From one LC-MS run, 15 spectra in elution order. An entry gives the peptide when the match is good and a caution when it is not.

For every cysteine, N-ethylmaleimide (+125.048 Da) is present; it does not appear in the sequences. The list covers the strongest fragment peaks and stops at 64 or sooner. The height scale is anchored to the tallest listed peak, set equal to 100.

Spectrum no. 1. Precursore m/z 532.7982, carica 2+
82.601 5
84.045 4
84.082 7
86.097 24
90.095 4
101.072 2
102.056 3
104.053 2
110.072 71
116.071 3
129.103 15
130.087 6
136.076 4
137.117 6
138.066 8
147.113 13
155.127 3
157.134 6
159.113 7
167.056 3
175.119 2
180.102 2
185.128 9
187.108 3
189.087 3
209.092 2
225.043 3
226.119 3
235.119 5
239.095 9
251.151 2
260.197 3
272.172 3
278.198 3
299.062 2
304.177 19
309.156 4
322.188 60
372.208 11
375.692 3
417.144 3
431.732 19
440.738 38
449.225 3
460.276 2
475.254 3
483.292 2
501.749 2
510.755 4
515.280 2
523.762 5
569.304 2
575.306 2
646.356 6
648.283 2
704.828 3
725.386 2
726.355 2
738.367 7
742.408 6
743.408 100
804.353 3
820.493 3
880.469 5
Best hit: ALHPYVAQR(+10) (confidence 98%)
Mods: a heavy SILAC label on R9 | Error: +1.5 ppm | Share of listed intensity explained: 67% | Species: Drosophila melanogaster
Interpreted peaks: imm Q-NH3 = 84.045, imm L/I = 86.097, imm Q = 101.072, imm H = 110.072, imm Y = 136.076, a2+ = 157.134, b2+ = 185.128, int(HP) = 235.119, int(LH) = 251.151, b3-H2O+ = 304.177, b3+ = 322.188, y6++ = 372.208, b8-H2O++ = 431.732, b8++ = 440.738, y4+ = 483.292, y5+ = 646.356, y6+ = 743.408, b8+ = 880.469

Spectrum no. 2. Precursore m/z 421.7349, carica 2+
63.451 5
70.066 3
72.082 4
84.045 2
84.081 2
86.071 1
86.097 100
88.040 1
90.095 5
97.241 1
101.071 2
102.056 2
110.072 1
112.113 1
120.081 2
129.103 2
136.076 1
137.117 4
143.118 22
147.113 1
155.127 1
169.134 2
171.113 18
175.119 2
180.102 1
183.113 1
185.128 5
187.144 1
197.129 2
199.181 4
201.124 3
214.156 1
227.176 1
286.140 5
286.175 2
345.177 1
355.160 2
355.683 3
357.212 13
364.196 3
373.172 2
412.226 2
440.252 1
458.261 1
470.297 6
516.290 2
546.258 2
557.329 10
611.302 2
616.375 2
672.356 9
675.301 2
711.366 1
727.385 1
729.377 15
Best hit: LGDSIATR(+10) (confidence 99%)
Mods: a heavy SILAC label on R8 | Error: +2.3 ppm | Share of listed intensity explained: 74% | Species: Drosophila melanogaster
Interpreted peaks: imm L/I = 86.097, imm D = 88.040, a2+ = 143.118, b2+ = 171.113, int(SI-H2O) = 183.113, y1+ = 185.128, int(SI) = 201.124, b3+ = 286.140, y2+ = 286.175, a4+ = 345.177, b4-H2O+ = 355.160, y3+ = 357.212, b4+ = 373.172, y4+ = 470.297, y5+ = 557.329, y6+ = 672.356, y7-H2O+ = 711.366, y7+ = 729.377

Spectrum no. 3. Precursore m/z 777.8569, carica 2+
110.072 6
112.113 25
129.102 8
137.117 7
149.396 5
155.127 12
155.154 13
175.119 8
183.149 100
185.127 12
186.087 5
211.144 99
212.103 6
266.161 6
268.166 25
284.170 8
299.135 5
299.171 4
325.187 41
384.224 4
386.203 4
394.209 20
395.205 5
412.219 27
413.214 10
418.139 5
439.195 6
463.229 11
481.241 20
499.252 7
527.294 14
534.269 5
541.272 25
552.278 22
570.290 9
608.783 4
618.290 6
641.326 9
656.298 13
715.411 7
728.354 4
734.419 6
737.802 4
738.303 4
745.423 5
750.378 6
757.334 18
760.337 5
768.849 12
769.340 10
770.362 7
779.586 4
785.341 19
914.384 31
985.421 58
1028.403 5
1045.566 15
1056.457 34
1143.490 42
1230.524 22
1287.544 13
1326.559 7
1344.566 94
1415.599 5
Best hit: unassigned

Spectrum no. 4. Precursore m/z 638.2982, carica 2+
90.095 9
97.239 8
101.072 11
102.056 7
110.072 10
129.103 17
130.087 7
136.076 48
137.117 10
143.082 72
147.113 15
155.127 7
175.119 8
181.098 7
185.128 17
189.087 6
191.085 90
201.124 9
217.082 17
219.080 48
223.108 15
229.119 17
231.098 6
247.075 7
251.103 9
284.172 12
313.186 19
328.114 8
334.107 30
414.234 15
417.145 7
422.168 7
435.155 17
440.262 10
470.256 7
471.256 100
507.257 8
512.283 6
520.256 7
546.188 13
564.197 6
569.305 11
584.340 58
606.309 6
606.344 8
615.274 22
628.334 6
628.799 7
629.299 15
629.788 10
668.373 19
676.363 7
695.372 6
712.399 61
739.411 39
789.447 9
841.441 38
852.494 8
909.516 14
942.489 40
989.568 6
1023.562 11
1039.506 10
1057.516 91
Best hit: SMDTEQLGTGAR(+10) (confidence 99%)
Mods: a heavy SILAC label on R12 | Error: +1.4 ppm | Share of listed intensity explained: 60% | Species: Drosophila melanogaster
Interpreted peaks: imm Q = 101.072, imm E = 102.056, y1+ = 185.128, int(DT-CO) = 189.087, a2+ = 191.085, int(DT) = 217.082, b2+ = 219.080, int(TE) = 231.098, int(MD) = 247.075, y3+ = 313.186, b3+ = 334.107, y4+ = 414.234, b4-H2O+ = 417.145, b4+ = 435.155, y5+ = 471.256, y10-H2O++ = 520.256, b5-H2O+ = 546.188, b5+ = 564.197, y6+ = 584.340, prec-H2O++ = 629.299, prec-NH3++ = 629.788, y7-NH3+ = 695.372, y7+ = 712.399, y8+ = 841.441, y9+ = 942.489, y10-H2O+ = 1039.506, y10+ = 1057.516

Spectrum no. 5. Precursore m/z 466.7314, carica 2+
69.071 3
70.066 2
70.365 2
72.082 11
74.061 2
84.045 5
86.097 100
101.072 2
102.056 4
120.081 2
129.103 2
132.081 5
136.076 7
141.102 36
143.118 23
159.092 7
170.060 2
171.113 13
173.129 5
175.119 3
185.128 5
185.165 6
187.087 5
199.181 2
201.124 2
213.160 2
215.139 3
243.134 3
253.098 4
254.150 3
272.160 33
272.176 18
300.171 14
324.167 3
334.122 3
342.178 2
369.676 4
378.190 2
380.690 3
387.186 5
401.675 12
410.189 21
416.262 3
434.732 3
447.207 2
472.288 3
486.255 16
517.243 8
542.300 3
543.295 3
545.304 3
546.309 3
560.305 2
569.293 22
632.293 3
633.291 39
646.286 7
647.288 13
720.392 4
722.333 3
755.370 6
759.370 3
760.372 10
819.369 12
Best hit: IWM(ox)VDSR(+10) (confidence 99%)
Mods: oxidation on M3 and a heavy SILAC label on R7 | Error: +2.3 ppm | Share of listed intensity explained: 60%
Interpreted peaks: imm V = 72.082, imm L/I = 86.097, imm W = 159.092, y1+ = 185.128, y2-H2O+ = 254.150, y2+ = 272.160, a2+ = 272.176, b2+ = 300.171, int(WM(ox)) = 334.122, y6-CH4SO++ = 378.190, y3+ = 387.186, y6-NH3++ = 401.675, y6++ = 410.189, prec-CH4SO++ = 434.732, b3+ = 447.207, y4+ = 486.255, y5-CH4SO+ = 569.293, y5+ = 633.291, y6-CH4SO+ = 755.370, y6+ = 819.369

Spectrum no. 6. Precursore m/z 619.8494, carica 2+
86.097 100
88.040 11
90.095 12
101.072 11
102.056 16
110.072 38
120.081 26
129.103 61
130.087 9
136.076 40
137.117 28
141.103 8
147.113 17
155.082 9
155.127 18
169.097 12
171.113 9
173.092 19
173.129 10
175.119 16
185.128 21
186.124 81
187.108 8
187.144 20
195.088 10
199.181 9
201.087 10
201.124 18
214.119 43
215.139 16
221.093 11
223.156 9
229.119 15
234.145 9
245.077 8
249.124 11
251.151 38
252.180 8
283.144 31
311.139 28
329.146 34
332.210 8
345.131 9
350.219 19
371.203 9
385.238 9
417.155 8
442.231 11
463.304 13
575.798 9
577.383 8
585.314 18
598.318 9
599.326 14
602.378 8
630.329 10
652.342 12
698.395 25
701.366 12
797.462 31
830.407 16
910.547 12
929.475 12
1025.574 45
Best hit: NVDIVVTATGNK(+8) (confidence 99%)
Mods: a heavy SILAC label on K12 | Error: +6.8 ppm | Share of listed intensity explained: 39% | Species: Drosophila melanogaster
Interpreted peaks: imm L/I = 86.097, imm D = 88.040, y1-H2O+ = 137.117, y1+ = 155.127, a2+ = 186.124, b2+ = 214.119, b3-H2O+ = 311.139, b3+ = 329.146, b4+ = 442.231, y6+ = 599.326, y7+ = 698.395, y8+ = 797.462, y9+ = 910.547, y10+ = 1025.574

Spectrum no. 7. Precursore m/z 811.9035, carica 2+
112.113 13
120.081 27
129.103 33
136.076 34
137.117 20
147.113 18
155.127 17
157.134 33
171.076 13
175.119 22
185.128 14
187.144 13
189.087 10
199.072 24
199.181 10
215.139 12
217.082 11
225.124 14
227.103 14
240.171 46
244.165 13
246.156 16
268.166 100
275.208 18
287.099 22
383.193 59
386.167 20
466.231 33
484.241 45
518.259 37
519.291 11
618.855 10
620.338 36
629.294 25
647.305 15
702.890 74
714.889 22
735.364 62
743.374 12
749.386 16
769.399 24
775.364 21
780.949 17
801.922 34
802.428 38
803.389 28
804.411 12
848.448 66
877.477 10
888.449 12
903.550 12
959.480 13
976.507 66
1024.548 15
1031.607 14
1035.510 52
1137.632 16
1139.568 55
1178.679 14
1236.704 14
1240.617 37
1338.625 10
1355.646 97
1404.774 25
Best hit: (+26)-LQDTYQLDTSSVAR (confidence 85%)
Mods: an acetaldehyde adduct on the N-terminus | Error: -1.4 ppm | Share of listed intensity explained: 56% | Species: Drosophila melanogaster
Interpreted peaks: a1+ = 112.113, imm Y = 136.076, int(TS-H2O) = 171.076, y1+ = 175.119, int(TS) = 189.087, int(DT-H2O) = 199.072, int(DT) = 217.082, a2+ = 240.171, y2+ = 246.156, b2+ = 268.166, b3+ = 383.193, b4-H2O+ = 466.231, b4+ = 484.241, y5+ = 519.291, y6+ = 620.338, b5-H2O+ = 629.294, b5+ = 647.305, y7+ = 735.364, b6+ = 775.364, prec-NH3++ = 803.389, y8+ = 848.448, b7+ = 888.449, y9-NH3+ = 959.480, y9+ = 976.507, y10+ = 1139.568, y11+ = 1240.617, y12-NH3+ = 1338.625, y12+ = 1355.646

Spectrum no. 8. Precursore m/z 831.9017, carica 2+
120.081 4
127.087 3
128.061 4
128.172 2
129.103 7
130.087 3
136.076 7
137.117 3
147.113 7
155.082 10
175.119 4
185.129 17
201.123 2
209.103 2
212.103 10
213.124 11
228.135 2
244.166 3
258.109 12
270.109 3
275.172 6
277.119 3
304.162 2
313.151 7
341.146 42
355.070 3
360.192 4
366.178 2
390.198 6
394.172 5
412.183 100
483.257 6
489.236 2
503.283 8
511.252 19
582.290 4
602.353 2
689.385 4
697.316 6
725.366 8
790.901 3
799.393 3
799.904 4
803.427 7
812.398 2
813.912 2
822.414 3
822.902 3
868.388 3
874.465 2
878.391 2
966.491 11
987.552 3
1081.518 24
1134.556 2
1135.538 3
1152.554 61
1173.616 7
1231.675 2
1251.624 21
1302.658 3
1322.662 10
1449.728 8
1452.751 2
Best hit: (+26)-AGGEAVADYNSVIDGAK (confidence 90%)
Mods: an acetaldehyde adduct on the N-terminus | Error: -0.5 ppm | Share of listed intensity explained: 76% | Species: Drosophila melanogaster
Interpreted peaks: a2+ = 127.087, y1-H2O+ = 129.103, y1-NH3+ = 130.087, imm Y = 136.076, y1+ = 147.113, b2+ = 155.082, y2-NH3+ = 201.123, b3+ = 212.103, int(GEA) = 258.109, y3+ = 275.172, a4+ = 313.151, b4+ = 341.146, y4+ = 390.198, b5-H2O+ = 394.172, b5+ = 412.183, a6+ = 483.257, y5+ = 503.283, b6+ = 511.252, b7+ = 582.290, y6+ = 602.353, y7+ = 689.385, b8+ = 697.316, y8+ = 803.427, prec-H2O++ = 822.902, y9+ = 966.491, y10+ = 1081.518, y11-NH3+ = 1135.538, y11+ = 1152.554, y12+ = 1251.624, y13+ = 1322.662

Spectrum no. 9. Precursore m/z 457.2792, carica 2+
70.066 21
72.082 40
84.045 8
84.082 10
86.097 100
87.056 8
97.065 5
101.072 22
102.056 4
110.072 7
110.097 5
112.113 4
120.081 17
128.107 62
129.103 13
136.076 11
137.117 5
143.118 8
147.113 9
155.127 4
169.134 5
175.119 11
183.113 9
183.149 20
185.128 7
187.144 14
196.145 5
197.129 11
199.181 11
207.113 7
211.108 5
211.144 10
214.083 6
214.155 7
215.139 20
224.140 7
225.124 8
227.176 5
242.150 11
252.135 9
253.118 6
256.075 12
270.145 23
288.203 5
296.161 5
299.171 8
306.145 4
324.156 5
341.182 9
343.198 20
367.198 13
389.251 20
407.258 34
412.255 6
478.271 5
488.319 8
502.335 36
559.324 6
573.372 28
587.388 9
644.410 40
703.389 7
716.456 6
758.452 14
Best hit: (ac)-LNAALTIR (confidence 80%)
Interpreted peaks: imm L/I = 86.097, imm N = 87.056, a1+ = 128.107, y1+ = 175.119, int(AL) = 185.128, int(LT-CO) = 187.144, int(LT-H2O) = 197.129, int(LT) = 215.139, a2+ = 242.150, b2-H2O+ = 252.135, b2-NH3+ = 253.118, b2+ = 270.145, y2+ = 288.203, b3-NH3+ = 324.156, b3+ = 341.182, y3+ = 389.251, y4+ = 502.335, y5+ = 573.372, y6+ = 644.410, y7+ = 758.452

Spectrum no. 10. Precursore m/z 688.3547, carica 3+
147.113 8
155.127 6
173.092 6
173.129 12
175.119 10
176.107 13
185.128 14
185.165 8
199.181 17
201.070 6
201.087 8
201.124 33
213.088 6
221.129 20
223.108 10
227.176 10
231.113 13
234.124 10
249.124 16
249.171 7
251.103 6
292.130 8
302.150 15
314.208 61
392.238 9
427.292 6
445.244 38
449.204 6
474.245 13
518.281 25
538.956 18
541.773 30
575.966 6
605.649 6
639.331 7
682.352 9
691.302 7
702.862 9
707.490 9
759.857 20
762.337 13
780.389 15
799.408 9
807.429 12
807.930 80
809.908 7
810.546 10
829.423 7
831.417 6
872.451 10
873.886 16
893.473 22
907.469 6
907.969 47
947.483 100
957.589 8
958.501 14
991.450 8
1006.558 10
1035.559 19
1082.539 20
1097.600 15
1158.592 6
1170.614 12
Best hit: FTAEPLHVEEAIR(+10)DPYR(+10) (confidence 90%)
Mods: a heavy SILAC label on R13 and a heavy SILAC label on R17 | Error: +1.7 ppm | Share of listed intensity explained: 33% | Species: Drosophila melanogaster
Interpreted peaks: y1+ = 185.128, a2+ = 221.129, b2-H2O+ = 231.113, b2+ = 249.124, b3-H2O+ = 302.150, y3+ = 445.244, b4+ = 449.204, y15+++ = 605.649, y16+++ = 639.331, prec-H2O+++ = 682.352, y11++ = 702.862, y13++ = 807.930, b14++ = 809.908, y14++ = 872.451, y7-NH3+ = 893.473, y15++ = 907.969, y16++ = 958.501

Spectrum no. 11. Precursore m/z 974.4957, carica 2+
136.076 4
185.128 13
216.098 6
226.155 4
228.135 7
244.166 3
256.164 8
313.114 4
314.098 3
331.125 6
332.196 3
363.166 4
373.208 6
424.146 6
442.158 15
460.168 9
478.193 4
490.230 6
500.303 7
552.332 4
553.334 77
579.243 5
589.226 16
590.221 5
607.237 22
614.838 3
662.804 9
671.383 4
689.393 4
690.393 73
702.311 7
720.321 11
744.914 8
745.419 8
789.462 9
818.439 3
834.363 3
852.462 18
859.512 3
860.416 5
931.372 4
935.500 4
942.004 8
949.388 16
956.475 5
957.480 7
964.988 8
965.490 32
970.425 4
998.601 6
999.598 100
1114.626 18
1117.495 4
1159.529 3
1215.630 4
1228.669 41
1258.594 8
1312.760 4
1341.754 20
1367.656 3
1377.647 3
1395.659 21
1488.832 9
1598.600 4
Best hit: EDSQFINDPLVHPSIAR(+10) (confidence 99%)
Mods: a heavy SILAC label on R17 | Error: +2.2 ppm | Share of listed intensity explained: 85%
Interpreted peaks: y1+ = 185.128, int(SQ) = 216.098, int(IN) = 228.135, y2+ = 256.164, int(DSQ-H2O) = 313.114, b3-H2O+ = 314.098, int(DSQ) = 331.125, int(SQF) = 363.166, b4-H2O+ = 442.158, b4+ = 460.168, int(DSQF) = 478.193, int(FIND) = 490.230, y9++ = 500.303, y5+ = 553.334, a5+ = 579.243, b5-H2O+ = 589.226, b5+ = 607.237, y11++ = 614.838, y12++ = 671.383, y6+ = 690.393, b6-H2O+ = 702.311, b6+ = 720.321, y13++ = 744.914, y13++ M+1 = 745.419, y7+ = 789.462, b7+ = 834.363, y15++ = 852.462, b8-H2O+ = 931.372, b8+ = 949.388, prec-H2O++ = 965.490, y9+ = 999.598, y10+ = 1114.626, b10+ = 1159.529, y11+ = 1228.669, b11+ = 1258.594, y12+ = 1341.754, a12+ = 1367.656, b12-H2O+ = 1377.647, b12+ = 1395.659, y13+ = 1488.832

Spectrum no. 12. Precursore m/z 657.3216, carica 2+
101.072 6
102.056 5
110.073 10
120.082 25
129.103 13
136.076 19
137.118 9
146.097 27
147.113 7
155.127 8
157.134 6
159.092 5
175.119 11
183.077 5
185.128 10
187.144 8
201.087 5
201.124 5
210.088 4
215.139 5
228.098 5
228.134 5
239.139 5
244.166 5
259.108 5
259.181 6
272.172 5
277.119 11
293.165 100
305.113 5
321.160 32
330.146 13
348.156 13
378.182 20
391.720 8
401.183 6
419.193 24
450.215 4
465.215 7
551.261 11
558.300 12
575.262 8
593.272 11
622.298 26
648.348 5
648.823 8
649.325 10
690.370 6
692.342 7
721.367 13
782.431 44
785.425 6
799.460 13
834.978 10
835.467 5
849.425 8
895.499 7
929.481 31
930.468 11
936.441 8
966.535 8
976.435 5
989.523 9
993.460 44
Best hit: (+26)-FFGSQVATQM(ox)R (confidence 90%)
Mods: an acetaldehyde adduct on the N-terminus and oxidation on M10 | Error: +4.0 ppm | Share of listed intensity explained: 46% | Species: Drosophila melanogaster
Interpreted peaks: imm Q = 101.072, imm F = 120.082, a1+ = 146.097, y1+ = 175.119, int(QV) = 228.134, a2+ = 293.165, b2+ = 321.160, b3+ = 378.182, y3+ = 450.215, b4+ = 465.215, y4+ = 551.261, y5-CH4SO+ = 558.300, b5-H2O+ = 575.262, b5+ = 593.272, y5+ = 622.298, b6+ = 692.342, y6+ = 721.367, y7-CH4SO+ = 785.425, y7+ = 849.425, y9-CH4SO+ = 929.481

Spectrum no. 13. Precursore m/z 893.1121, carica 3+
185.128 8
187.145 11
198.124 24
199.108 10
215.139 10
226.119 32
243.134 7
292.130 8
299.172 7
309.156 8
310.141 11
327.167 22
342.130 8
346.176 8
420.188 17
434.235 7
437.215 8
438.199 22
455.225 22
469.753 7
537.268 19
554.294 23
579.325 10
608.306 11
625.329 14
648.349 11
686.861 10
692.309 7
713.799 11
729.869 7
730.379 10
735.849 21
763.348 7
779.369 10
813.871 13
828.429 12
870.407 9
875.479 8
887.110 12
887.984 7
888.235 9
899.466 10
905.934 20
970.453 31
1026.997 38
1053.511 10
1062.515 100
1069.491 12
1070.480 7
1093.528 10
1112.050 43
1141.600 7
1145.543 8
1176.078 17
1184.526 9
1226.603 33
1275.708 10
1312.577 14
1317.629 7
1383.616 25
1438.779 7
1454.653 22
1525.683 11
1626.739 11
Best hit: (+26)-QATQVALEALTAAAQDNSSSDEKFR (confidence 90%)
Mods: an acetaldehyde adduct on the N-terminus | Error: +5.7 ppm | Share of listed intensity explained: 74% | Species: Drosophila melanogaster
Interpreted peaks: int(AL) = 185.128, int(LT-CO) = 187.145, a2+ = 198.124, int(LT) = 215.139, b2+ = 226.119, int(LE) = 243.134, a3+ = 299.172, b3-H2O+ = 309.156, b3-NH3+ = 310.141, b3+ = 327.167, b4-H2O+ = 437.215, b4-NH3+ = 438.199, b4+ = 455.225, b5-NH3+ = 537.268, b5+ = 554.294, y4+ = 579.325, b6-NH3+ = 608.306, b6+ = 625.329, y12++ = 692.309, y14++ = 763.348, y15++ = 813.871, y16++ = 870.407, prec-H2O+++ = 887.110, y17++ = 905.934, y18++ = 970.453, y19++ = 1026.997, y20-H2O++ = 1053.511, y20++ = 1062.515, y9+ = 1069.491, y21++ = 1112.050, y22++ = 1176.078, y10+ = 1184.526, y23++ = 1226.603, y11+ = 1312.577, y12+ = 1383.616, y13+ = 1454.653, y14+ = 1525.683, y15+ = 1626.739

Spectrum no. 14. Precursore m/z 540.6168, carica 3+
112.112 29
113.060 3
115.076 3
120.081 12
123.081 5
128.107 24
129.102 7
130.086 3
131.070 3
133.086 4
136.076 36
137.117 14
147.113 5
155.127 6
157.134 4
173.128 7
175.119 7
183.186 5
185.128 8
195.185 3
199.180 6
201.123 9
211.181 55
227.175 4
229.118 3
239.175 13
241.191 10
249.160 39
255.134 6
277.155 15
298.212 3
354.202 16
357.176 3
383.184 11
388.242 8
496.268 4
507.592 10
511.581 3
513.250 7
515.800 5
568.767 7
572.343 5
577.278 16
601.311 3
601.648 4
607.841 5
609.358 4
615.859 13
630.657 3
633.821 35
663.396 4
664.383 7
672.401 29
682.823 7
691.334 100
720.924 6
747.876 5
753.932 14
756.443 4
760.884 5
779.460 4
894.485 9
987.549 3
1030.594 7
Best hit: (+26)-VLDIQFNFNDGRR (confidence 55%)
Interpreted peaks: imm F = 120.081, y1+ = 175.119, int(LD-CO) = 201.123, a2+ = 211.181, int(LD) = 229.118, b2+ = 239.175, b3+ = 354.202, int(DIQ) = 357.176, y3+ = 388.242, y8++ = 513.250, y9-NH3++ = 568.767, y9++ = 577.278, y10++ = 633.821, y11-NH3++ = 682.823, y11++ = 691.334, y12++ = 747.876

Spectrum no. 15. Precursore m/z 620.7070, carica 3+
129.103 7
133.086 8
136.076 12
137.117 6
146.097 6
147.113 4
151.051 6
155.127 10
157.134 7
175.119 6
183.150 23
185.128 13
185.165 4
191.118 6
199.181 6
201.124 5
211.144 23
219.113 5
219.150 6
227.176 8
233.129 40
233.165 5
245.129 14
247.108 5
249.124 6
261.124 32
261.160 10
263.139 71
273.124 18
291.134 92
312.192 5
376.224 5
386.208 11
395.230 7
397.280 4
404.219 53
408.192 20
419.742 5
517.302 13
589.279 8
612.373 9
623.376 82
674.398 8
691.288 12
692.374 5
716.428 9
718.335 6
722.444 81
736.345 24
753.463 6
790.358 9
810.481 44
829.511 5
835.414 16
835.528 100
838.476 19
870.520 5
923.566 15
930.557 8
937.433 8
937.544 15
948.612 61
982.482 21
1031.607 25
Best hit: TSK(+8)EILSAVLGDLSALVK(+8) (confidence 60%)
Interpreted peaks: y1-H2O+ = 137.117, y1+ = 155.127, b8++ = 419.742, b10-NH3++ = 517.302, y7+ = 753.463, y8+ = 810.481, b8+ = 838.476, y9+ = 923.566, prec++ = 930.557, b9+ = 937.544

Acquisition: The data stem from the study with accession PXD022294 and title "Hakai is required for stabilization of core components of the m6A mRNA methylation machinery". The sample comes from Drosophila melanogaster. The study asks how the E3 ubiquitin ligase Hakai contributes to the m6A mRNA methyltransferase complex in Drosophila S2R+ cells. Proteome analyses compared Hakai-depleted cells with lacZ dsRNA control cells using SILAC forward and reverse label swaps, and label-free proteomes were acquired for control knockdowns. Digested with trypsin. Data were collected with HCD fragmentation on Q Exactive Plus.